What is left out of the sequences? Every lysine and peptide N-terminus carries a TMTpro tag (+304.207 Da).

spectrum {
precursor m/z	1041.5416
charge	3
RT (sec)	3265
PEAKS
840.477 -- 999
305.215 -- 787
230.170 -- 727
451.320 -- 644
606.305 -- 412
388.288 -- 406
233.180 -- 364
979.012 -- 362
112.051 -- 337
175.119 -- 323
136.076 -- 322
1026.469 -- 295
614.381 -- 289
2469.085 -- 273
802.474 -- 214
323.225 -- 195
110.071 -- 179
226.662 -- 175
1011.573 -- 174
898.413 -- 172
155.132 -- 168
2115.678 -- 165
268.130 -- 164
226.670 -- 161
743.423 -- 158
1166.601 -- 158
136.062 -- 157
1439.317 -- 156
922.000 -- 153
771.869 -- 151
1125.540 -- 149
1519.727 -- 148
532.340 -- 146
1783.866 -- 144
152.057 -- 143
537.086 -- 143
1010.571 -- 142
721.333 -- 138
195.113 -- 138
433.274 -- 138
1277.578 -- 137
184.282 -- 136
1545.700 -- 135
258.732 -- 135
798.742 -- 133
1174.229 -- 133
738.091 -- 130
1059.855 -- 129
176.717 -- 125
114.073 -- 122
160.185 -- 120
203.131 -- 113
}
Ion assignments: 451.320 is y1 +K; 614.381 is y2 +Y; 743.423 is y3 +E; 840.477 is y4 +P; 1166.601 is y6 +YY; 606.305 is b3 +ADD; 898.413 is b5 +YE; 1026.469 is b6 +Q; 1125.540 is b7 +V; 979.012 is b12(2+); 136.076 is immonium Y; 305.215 is cleaved tag
Assignment: ADDYEQVKNVADYYPEYK (0.99)
PTMs: only the fixed ones
Molecular formula: C124[13C]21H215N25[15N]6O44
Precursor mass error: -1.2 ppm
Source protein: V-type proton ATPase subunit d 1 (ATP6V0D1, P61421)

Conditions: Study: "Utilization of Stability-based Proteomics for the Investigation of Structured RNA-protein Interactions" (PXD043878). The sample is from Homo sapiens. The sample: strain: LNCaP; material: nuclear lysate. Digestion of the proteins employed trypsin. The measurements used Orbitrap Exploris 480 as the mass spectrometer and HCD for fragmentation.